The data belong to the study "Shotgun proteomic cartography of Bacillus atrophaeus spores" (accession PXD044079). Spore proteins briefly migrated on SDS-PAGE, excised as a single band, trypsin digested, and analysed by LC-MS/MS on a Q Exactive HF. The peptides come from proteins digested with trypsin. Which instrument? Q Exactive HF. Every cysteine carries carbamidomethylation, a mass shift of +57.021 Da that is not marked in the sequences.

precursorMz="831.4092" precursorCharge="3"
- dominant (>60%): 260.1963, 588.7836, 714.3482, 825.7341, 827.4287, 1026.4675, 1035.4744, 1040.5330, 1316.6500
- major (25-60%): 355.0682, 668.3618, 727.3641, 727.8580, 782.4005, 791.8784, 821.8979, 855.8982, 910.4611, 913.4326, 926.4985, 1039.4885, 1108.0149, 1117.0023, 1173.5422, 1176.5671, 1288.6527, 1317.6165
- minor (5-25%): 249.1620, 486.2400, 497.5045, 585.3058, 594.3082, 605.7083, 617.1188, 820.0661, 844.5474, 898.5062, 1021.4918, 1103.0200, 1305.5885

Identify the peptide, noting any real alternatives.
{"RTNNVEIVNFEHEQNTGSYLK": 0.99}

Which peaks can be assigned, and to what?
260.1963  y2+
486.2400  b4+
585.3058  b5+
588.7836  y10++
594.3082  b10++
668.3618  y6+
714.3482  b6+
727.3641  b12++
782.4005  y7+
791.8784  b13++
825.7341  p-NH3+++
827.4287  b7+
855.8982  b14++
898.5062  a8+
910.4611  y8+
926.4985  b8+
1021.4918  y9-H2O+
1026.4675  b18-H2O++
1035.4744  b18++
1039.4885  y9+
1040.5330  b9+
1108.0149  b19-H2O++
1117.0023  b19++
1173.5422  b20++
1176.5671  y10+
1288.6527  a11+
1305.5885  y11+
1316.6500  b11+

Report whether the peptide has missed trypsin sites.
After R1; 1 in total.

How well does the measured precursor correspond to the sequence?
Calculation gives m/z 831.4103, hence an error of -1.4 ppm.